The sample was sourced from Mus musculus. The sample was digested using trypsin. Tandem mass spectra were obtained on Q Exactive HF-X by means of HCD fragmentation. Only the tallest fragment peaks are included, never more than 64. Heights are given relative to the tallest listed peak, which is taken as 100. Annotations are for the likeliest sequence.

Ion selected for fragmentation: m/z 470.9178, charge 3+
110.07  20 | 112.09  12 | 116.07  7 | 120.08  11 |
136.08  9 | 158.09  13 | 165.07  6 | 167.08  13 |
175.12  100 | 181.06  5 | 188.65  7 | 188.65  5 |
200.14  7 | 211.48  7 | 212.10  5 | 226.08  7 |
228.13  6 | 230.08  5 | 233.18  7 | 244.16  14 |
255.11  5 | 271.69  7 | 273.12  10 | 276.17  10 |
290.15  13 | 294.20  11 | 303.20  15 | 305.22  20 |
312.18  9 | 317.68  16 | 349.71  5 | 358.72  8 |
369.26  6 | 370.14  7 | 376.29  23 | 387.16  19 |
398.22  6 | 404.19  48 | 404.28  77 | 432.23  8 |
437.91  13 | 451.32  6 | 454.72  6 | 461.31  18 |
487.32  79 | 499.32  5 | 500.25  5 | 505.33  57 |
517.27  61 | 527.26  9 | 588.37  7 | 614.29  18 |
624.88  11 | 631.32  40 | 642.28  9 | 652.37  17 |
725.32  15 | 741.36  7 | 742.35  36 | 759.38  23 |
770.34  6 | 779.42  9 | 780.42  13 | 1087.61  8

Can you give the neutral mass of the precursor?
A neutral mass of 1409.732 Da follows from (m/z − 1.00728) × 3.

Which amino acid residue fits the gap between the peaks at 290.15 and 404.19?
Subtraction gives 114.04, which matches the residue mass of asparagine (N) (114.04).

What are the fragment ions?
112.09 R-NH3 immonium
158.09 y1-NH3
175.12 y1
200.14 NL-CO internal
228.13 NL internal
230.08 ND internal
273.12 y2-NH3
290.15 y2
305.22 tag ion
376.29 a1
387.16 y3-NH3
404.19 y3
404.28 b1
487.32 b2-H2O
500.25 y4-NH3
505.33 b2
517.27 y4
588.37 b3-CH4SO
614.29 y5-NH3
631.32 y5
652.37 b3
741.36 y6-H2O
742.35 y6-NH3
759.38 y6

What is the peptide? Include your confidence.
{"(tmtpro)-VTM(ox)QNLNDR": "99%"}

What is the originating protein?
Keratin, type I cytoskeletal 25 (Krt25, Q8VCW2), residues 77 to 85 (not unique: other genes encoding it, 9).

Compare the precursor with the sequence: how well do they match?
Referenced to the computed m/z of 470.9159, the error is +4.1 ppm.